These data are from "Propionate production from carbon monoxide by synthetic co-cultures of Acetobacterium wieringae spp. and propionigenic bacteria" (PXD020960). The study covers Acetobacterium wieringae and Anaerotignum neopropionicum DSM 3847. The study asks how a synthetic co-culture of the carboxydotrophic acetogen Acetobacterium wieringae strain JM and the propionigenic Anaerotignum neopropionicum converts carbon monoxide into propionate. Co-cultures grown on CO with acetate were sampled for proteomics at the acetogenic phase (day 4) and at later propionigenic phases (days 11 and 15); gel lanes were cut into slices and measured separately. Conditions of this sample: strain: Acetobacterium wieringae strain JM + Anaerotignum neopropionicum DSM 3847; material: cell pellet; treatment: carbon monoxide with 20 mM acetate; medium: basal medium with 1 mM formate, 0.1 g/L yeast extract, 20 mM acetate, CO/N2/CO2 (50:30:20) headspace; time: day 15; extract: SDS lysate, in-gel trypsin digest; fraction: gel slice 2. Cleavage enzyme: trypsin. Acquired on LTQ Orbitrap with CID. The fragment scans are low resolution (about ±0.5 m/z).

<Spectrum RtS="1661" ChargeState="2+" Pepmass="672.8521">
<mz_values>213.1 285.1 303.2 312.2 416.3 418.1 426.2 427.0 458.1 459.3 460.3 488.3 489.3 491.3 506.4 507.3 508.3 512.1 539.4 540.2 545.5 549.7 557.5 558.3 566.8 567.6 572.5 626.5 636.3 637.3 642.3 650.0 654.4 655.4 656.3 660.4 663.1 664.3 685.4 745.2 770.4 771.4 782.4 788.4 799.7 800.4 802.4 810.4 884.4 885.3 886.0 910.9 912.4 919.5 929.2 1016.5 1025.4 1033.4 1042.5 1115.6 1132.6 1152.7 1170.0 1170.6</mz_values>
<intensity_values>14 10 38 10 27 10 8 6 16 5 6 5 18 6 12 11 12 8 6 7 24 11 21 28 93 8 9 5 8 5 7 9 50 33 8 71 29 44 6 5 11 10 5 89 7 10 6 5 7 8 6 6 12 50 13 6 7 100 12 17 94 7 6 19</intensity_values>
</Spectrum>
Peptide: VIVNMQDELQR
Confidence: 0.99
Modified residues: none
Formula: C56H97N17O19S
Calculated monoisotopic mass: 1343.6867 Da
Error: +2.2 ppm
Matched intensity: 68%
Cleavages seen: 9 of 10
Interpreted peaks:
303.2 → y2
416.3 → y3
545.5 → y4
660.4 → y5
788.4 → y6
919.5 → y7
460.3 → y7²⁺
1033.4 → y8
1132.6 → y9
566.8 → y9²⁺
213.1 → b2
312.2 → b3
426.2 → b4
557.5 → b5
685.4 → b6
800.4 → b7
1042.5 → b9
1170.6 → b10
285.1 → y2-H2O
642.3 → y5-H2O
770.4 → y6-H2O
1016.5 → y8-NH3
1115.6 → y9-NH3
539.4 → b5-H2O
540.2 → b5-NH3
782.4 → b7-H2O
912.4 → b8-NH3
1025.4 → b9-NH3
1152.7 → b10-H2O
664.3 → p-H2O²⁺